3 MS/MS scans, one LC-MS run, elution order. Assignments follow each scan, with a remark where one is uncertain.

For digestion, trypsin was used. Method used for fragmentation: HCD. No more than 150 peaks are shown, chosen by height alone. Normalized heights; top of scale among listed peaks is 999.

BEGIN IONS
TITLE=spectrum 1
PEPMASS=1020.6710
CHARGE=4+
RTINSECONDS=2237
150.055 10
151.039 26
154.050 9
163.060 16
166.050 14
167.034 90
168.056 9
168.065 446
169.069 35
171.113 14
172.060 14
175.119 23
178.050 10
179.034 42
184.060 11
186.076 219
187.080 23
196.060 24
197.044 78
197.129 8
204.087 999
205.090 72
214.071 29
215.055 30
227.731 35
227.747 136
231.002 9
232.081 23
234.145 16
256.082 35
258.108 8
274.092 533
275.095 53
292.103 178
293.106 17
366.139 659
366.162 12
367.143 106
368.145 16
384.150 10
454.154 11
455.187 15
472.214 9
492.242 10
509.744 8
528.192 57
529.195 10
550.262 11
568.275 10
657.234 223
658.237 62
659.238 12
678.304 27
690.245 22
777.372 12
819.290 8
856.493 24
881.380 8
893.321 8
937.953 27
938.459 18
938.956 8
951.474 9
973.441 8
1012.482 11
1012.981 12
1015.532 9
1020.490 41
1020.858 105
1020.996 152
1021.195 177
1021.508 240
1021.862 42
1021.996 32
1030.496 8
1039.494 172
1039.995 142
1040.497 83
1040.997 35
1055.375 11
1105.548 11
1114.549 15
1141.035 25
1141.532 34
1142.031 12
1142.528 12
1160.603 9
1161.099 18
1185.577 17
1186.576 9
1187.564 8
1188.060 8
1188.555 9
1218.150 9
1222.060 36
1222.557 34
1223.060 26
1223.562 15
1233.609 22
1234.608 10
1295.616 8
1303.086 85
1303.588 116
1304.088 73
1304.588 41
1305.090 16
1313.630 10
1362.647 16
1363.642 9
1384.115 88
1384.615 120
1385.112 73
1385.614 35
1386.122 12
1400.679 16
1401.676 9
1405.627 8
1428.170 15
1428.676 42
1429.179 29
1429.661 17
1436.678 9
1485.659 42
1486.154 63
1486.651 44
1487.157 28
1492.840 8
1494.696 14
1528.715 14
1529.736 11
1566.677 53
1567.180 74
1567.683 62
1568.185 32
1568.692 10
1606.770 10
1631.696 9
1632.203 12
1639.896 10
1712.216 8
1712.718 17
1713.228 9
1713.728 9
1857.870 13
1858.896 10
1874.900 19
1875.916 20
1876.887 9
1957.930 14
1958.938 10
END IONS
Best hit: no peptide assigned

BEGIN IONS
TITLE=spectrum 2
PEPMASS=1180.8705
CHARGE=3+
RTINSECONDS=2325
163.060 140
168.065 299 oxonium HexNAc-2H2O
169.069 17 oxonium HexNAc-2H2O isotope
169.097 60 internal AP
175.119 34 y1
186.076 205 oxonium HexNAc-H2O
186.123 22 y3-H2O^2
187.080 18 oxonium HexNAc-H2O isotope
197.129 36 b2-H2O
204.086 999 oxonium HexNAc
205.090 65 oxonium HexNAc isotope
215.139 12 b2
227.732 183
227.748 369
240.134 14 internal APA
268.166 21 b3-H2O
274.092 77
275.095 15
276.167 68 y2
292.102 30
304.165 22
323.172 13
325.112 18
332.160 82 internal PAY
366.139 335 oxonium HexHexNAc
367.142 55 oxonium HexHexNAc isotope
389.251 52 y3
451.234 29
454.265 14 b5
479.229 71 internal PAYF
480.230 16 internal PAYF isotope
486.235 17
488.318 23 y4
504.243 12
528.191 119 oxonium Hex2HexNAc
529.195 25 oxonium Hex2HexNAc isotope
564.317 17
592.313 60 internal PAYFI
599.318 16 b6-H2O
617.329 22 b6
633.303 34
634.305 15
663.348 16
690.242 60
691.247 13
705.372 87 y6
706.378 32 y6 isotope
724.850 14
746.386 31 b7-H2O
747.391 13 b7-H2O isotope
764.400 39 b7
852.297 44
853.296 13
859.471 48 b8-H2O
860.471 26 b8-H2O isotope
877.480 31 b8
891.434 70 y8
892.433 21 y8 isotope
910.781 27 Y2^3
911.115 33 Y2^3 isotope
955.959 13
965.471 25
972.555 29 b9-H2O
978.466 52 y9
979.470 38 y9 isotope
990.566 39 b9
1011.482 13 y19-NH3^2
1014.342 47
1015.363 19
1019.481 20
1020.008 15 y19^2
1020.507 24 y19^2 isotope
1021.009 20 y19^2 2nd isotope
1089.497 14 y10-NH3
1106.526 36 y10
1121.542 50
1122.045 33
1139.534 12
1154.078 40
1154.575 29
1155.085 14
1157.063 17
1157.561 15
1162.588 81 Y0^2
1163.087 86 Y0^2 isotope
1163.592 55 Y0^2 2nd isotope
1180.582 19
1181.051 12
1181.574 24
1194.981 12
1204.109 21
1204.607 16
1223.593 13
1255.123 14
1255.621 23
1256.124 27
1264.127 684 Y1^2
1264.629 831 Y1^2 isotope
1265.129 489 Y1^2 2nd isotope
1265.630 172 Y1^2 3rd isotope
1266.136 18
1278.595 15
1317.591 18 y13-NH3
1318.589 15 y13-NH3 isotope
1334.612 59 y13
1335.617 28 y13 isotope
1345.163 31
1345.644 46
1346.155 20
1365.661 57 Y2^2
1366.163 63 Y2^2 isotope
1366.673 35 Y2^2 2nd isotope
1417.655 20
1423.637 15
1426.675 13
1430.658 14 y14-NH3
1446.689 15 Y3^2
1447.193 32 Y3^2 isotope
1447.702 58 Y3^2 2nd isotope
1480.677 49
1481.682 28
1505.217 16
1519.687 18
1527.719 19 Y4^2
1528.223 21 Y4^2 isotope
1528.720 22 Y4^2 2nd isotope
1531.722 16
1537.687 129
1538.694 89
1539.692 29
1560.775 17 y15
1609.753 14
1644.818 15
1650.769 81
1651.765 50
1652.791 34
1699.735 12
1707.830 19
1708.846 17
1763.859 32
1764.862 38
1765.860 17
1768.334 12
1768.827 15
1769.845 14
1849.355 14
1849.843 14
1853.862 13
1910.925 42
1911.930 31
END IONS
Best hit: ITAPAYFILGGNQSGEGC(+57.02)VITR plus an N-glycan near 1216 Da; its composition is open
Estimated probability: 90%
Could also be: -

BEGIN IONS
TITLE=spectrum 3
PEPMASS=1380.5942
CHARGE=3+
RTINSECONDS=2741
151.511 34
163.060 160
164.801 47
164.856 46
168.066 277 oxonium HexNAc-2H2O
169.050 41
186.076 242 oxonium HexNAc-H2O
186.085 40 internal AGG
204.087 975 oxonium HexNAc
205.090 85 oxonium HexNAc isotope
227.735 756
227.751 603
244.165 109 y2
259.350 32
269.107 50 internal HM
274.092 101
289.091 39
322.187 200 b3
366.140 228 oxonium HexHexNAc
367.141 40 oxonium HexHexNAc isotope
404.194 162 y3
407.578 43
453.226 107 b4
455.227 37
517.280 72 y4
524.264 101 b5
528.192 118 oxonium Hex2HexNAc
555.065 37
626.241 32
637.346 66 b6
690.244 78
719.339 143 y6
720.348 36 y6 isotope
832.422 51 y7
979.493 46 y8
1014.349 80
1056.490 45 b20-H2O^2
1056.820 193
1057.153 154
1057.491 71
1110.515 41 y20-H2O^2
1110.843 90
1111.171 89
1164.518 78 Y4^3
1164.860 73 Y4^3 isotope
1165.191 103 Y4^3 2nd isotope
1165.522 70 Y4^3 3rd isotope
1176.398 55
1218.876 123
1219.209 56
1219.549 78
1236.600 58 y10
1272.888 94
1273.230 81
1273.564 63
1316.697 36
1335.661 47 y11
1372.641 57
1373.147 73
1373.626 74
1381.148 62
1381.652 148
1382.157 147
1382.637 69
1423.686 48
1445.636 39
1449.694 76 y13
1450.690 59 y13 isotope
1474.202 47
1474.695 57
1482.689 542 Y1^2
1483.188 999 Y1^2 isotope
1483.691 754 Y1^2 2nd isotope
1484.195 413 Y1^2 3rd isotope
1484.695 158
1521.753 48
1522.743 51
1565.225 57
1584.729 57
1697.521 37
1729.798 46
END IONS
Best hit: AIHMALN(+1378.48)C(+57.02)C(+57.02)GIAGGVEQFISDIC(+57.02)PK
Estimated probability: 90%
Could also be: -
Molecular formula: C169H275N35O76S4
Intensity explained: 58%
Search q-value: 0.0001
Order not shown by the fragments: A1-H3, N7-A12, E16-Q17, S20-D21, P24-K25